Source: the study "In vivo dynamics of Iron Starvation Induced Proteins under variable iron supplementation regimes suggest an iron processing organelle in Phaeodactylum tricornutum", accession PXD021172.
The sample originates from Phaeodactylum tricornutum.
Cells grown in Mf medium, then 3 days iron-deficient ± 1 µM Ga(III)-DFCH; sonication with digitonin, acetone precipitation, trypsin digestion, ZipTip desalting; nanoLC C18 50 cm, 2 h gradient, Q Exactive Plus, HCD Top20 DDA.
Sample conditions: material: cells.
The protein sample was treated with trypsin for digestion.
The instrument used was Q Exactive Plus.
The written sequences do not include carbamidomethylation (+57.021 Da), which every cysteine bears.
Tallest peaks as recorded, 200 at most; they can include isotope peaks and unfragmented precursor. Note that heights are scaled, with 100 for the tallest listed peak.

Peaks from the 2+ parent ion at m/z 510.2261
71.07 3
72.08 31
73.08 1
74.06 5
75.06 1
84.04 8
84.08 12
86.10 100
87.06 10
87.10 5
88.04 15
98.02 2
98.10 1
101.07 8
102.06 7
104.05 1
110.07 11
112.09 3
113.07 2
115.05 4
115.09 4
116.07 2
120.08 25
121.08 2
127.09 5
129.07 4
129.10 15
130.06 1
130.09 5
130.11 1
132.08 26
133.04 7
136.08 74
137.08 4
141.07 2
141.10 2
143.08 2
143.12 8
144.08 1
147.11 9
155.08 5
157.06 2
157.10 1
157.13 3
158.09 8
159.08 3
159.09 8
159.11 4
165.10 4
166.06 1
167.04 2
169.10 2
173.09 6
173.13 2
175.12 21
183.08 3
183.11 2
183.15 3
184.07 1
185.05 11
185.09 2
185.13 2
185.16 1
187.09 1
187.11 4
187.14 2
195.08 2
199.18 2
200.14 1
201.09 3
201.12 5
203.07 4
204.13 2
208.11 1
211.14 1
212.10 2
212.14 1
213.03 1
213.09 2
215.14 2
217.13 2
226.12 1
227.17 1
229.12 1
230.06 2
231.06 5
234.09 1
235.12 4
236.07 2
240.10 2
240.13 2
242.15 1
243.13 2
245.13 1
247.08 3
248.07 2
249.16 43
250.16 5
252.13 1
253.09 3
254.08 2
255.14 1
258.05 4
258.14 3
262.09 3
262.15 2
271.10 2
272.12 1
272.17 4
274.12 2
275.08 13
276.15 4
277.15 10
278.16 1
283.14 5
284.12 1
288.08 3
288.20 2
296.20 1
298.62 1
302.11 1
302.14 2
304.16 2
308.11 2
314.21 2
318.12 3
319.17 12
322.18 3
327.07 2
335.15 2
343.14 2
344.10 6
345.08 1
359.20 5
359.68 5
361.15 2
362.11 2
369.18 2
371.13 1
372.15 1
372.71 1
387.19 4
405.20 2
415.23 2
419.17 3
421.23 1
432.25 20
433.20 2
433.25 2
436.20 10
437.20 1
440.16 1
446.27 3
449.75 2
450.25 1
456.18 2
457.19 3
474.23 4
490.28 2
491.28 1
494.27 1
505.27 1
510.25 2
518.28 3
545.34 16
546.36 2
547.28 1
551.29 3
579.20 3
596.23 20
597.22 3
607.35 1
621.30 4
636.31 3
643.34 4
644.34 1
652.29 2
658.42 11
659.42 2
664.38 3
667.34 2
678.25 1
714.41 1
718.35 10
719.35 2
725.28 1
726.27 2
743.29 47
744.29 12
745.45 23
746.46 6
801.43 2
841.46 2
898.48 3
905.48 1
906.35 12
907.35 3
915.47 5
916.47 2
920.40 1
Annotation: 86.10 is imm L/I, 136.08 is imm Y, 743.29 is y5, 249.16 is a2, 120.08 is imm F, 175.12 is y1, 596.23 is y4, 906.35 is y6, 744.29 is y5 M+1, 436.20 is y3, 277.15 is b2, 158.09 is y1-NH3, 133.04 is imm C(cam), 87.10 is imm L/I M+1, 74.06 is imm T, 250.16 is a2 M+1, 137.08 is imm Y M+1, 419.17 is y3-NH3, 597.22 is y4 M+1, 907.35 is y6 M+1, 579.20 is y4-NH3, 262.09 is internal CT, 112.09 is imm R-NH3, 308.11 is internal FC, 726.27 is y5-NH3, 335.15 is y2, 121.08 is imm F M+1, 372.15 is y5 2+, 298.62 is y4 2+, 437.20 is y3 M+1, 278.16 is b2 M+1, 725.28 is y5-H2O, 234.09 is internal CT-CO
Ranked matches:
1. LYFCTCR (99%)
Modified residues: only the fixed ones
Elemental formula: C44H66N12O12S2
Calculated monoisotopic mass: 1018.4365 Da
From protein: Translation initiation factor IF2/IF5 domain-containing protein (PTTT1_LOCUS12413, A0A8J9S1U7)
Position in protein: 134-140
Protein's organism: Phaeodactylum tricornutum